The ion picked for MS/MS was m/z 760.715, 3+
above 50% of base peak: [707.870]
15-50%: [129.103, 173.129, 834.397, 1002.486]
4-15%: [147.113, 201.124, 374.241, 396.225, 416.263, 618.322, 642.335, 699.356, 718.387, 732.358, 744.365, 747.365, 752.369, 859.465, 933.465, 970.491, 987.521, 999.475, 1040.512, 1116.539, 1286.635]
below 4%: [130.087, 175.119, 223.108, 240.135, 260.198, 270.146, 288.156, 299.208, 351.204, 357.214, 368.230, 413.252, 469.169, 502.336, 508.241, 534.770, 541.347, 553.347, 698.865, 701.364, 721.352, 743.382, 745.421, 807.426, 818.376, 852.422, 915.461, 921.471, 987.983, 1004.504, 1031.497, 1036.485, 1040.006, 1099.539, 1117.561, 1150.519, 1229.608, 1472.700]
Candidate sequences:
#1 SISYKEVNNQEQNNEKNLK with an M+1 precursor: probable, 85%
Formula: C95H155N29O36
Intensity explained: 29%
Neutral mass: 2279.123 Da (M+1 peak)
Residues the ladder does not order: S1-I2, Y4-V7, N9-E11, N14-E15
Annotation: 147.113 [y1] | 260.198 [y2] | 374.241 [y3] | 502.336 [y4] | 745.421 [y6] | 859.465 [y7] | 987.521 [y8] | 1472.700 [y12] | 1040.006 [y17^2] | 201.124 [b2] | 288.156 [b3] | 807.426 [b7] | 921.471 [b8] | 129.103 [y1-H2O] | 130.087 [y1-NH3] | 357.214 [y3-NH3] | 970.491 [y8-NH3] | 1099.539 [y9-NH3] | 987.983 [y16-NH3^2] | 1031.497 [y17-NH3^2] | 270.146 [b3-H2O] | 173.129 [a2] | 508.241 [internal SYKE] | 1040.512 [y17^2 M+1]

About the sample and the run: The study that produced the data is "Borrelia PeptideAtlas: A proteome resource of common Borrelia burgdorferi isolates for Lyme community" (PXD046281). Material from Borreliella burgdorferi was analysed. Sample details: run type: fraction series; strain: B31-5A4; extract: total proteome, high pH reversed-phase fractionation; fraction: fraction 10.